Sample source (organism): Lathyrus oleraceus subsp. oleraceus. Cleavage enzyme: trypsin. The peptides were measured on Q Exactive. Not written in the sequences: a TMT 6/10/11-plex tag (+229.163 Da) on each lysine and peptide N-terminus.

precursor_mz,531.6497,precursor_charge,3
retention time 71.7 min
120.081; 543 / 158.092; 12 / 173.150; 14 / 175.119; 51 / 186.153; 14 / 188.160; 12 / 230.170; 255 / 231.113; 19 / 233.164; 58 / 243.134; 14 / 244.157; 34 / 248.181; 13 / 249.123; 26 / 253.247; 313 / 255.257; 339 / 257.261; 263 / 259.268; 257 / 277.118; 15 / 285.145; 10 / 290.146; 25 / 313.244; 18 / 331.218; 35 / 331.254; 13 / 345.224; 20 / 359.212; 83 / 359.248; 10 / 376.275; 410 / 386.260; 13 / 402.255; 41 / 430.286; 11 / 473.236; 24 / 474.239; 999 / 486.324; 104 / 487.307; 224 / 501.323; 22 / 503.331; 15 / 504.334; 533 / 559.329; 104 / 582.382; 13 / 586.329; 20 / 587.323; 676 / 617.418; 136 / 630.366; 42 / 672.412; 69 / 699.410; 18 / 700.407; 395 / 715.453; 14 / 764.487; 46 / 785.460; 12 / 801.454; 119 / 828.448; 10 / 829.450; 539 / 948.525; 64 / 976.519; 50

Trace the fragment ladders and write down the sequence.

Precursor m/z 531.6497 at 3+ works out to 1591.927 Da neutral mass.

y-ion series, C-terminus onward, starting at 19.018 (water plus a proton):
y1 376.275: +357.257 = K(+229.16)
y2 504.334: +128.059 = Q
y3 617.418: +113.084 = L/I
y4 764.487: +147.069 = F
From the final y ion to the whole peptide (MH+): 828.45 = a stretch of undetermined residues

The b ladder begins at 1.007 (a proton) and is read from the N-terminus:
b1 359.212: +358.205 = E with the terminal +229.16
b2 474.239: +115.027 = D
b3 587.323: +113.084 = L/I
b4 700.407: +113.084 = L/I
b5 829.450: +129.043 = E
b6 976.519: +147.069 = F
Subtracting water and the last b ion from MH+: 598.40 = a stretch of undetermined residues

EDIIEFIQK is the matched peptide, and its calculated mass is 1591.923 Da. The ladders do not distinguish L from I.

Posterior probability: 99%
Interpreted peaks:
376.275	y1
504.334	y2
617.418	y3
764.487	y4
359.212	b1
474.239	b2
587.323	b3
700.407	b4
829.450	b5
976.519	b6
359.248	y1-17
486.324	y2-18
487.307	y2-17
244.157	y2-17^2
331.218	a1
559.329	a3
672.412	a4
801.454	a5
948.525	a6
243.134	int IE
249.123	int EF-28
277.118	int EF
120.081	imm(F)
230.170	cleaved tag